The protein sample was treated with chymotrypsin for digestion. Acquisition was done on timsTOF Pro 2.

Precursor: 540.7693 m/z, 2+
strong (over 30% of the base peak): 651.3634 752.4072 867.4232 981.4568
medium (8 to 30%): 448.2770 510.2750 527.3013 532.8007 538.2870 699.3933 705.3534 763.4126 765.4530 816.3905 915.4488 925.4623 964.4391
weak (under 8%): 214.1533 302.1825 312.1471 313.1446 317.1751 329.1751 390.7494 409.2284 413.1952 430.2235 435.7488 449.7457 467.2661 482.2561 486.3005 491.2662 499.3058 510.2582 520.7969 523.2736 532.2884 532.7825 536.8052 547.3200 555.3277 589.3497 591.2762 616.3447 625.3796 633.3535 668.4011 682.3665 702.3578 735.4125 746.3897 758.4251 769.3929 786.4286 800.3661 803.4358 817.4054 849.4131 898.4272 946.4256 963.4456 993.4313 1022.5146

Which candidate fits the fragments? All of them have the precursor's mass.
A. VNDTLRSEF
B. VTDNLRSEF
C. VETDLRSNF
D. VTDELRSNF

The answer is A, VNDTLRSEF. Count the b and y ions that match: 7 for A, 5 for B, 3 for C and 3 for D.

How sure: secure
Peak labels: [(317.1751, "y5-H2O++"), (482.2561, "y8-H2O++"), (538.2870, "y4"), (633.3535, "y5-H2O"), (651.3634, "y5"), (682.3665, "b6-NH3"), (699.3933, "b6"), (752.4072, "y6"), (758.4251, "a7"), (769.3929, "b7-NH3"), (786.4286, "b7"), (849.4131, "y7-H2O"), (867.4232, "y7"), (898.4272, "b8-NH3"), (915.4488, "b8"), (963.4456, "y8-H2O"), (964.4391, "y8-NH3"), (981.4568, "y8")]